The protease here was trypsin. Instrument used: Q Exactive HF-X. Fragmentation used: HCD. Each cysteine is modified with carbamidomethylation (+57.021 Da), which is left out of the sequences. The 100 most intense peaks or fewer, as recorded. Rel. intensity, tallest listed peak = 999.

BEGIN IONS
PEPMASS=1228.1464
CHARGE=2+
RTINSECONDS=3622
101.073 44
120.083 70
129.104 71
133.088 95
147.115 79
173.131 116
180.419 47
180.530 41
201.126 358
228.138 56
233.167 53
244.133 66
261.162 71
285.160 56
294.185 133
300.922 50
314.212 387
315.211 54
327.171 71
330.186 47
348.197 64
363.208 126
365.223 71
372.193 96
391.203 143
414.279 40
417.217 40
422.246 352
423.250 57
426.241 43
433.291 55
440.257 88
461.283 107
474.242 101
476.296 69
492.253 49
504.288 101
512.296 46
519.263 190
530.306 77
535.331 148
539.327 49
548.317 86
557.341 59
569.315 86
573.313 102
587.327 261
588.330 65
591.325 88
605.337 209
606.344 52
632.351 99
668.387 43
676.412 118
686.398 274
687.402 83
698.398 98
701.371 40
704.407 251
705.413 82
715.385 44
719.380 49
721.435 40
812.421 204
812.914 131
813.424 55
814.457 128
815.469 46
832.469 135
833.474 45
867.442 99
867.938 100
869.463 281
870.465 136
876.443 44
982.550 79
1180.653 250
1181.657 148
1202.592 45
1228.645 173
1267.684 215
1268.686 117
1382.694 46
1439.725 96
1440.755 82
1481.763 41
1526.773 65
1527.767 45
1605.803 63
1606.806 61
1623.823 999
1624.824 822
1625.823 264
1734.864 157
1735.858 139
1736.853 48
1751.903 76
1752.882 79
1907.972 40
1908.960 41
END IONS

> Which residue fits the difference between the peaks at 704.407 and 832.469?
The observed gap, 128.062, agrees with the residue mass of glutamine (Q), 128.059.

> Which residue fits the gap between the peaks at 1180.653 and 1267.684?
The distance between the peaks is 87.031, which fits the residue mass of serine (S), 87.032.

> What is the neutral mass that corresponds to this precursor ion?
Neutral mass = 2 × (m/z − 1.00728) = 2454.278 Da.

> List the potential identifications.
1. TVIFSGVQPSGDSPTLGNYLGAFK: 99%

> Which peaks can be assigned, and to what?
147.115 = y1; 294.185 = y2; 365.223 = y3; 422.246 = y4; 535.331 = y5; 698.398 = y6; 869.463 = y8; 982.550 = y9; 1180.653 = y11; 1267.684 = y12; 1439.725 = y14; 1526.773 = y15; 1623.823 = y16; 812.421 = y16^2; 876.443 = y17^2; 1907.972 = y19; 201.126 = b2; 314.212 = b3; 461.283 = b4; 548.317 = b5; 605.337 = b6; 704.407 = b7; 832.469 = b8; 129.104 = y1-18; 348.197 = y3-17; 1605.803 = y16-18; 1734.864 = y17-17; 867.442 = y17-18^2; 530.306 = b5-18; 587.327 = b6-18; 686.398 = b7-18; 814.457 = b8-18; 173.131 = a2; 676.412 = a7; 228.138 = internal-VQ; 233.167 = internal-IF-28; 244.133 = internal-SGV; 261.162 = internal-IF; 285.160 = internal-GVQ; 372.193 = internal-SGVQ; 391.203 = internal-NYL; 101.073 = Q immonium; 120.083 = F immonium; 423.250 = y4 iso1; 588.330 = b6-18 iso1; 606.344 = b6 iso1; 687.402 = b7-18 iso1; 705.413 = b7 iso1; 833.474 = b8 iso1; 867.938 = y17-18^2 iso1; 870.465 = y8 iso1; 1181.657 = y11 iso1; 1268.686 = y12 iso1; 1527.767 = y15 iso1; 1606.806 = y16-18 iso1; 1624.824 = y16 iso1; 1625.823 = y16 iso2; 1735.858 = y17-17 iso1; 1736.853 = y17-17 iso2; 1908.960 = y19 iso1